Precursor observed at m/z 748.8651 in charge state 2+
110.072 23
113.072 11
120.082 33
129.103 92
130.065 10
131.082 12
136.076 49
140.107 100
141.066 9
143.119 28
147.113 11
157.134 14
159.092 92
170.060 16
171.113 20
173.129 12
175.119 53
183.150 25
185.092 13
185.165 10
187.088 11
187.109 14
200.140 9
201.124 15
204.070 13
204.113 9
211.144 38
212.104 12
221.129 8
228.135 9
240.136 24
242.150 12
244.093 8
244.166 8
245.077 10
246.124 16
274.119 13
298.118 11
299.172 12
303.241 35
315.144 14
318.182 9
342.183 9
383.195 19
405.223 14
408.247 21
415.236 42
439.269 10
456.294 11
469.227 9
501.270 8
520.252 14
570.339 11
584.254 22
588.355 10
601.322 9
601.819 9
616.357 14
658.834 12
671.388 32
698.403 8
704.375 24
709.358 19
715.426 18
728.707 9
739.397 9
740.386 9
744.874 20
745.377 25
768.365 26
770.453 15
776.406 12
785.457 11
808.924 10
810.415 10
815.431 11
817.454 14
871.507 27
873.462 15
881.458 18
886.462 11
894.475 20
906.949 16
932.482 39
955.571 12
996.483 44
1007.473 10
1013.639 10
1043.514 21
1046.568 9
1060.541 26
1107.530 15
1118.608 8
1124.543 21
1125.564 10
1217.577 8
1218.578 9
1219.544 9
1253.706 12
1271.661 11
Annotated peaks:
y1 +R 175.119
y3 +FM(+15.99) 469.227
y4 +D 584.254
y5 +K(+56.03) 768.365
y6 +L 881.458
y7 +D 996.483
y8 +Q 1124.543
b2 +VS 187.109
y3-CH4SO 405.223
y4-CH4SO 520.252
y5-CH4SO 704.375
y6-CH4SO 817.454
y7-CH4SO 932.482
y8-CH4SO 1060.541
y8-NH3 1107.530
immonium F 120.082
immonium W 159.092
Leading candidate: VSWQDLK(+56.03)DFM(+15.99)R, 0.75; or another sequence or form, 0.25

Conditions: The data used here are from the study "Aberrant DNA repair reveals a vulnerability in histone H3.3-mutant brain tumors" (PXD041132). Sampled organism(s): Homo sapiens. The sample: strain: U2OS; material: cells (histone gel bands from total extract). Protease used: trypsin. Spectra from Q Exactive HF, fragmentation method HCD.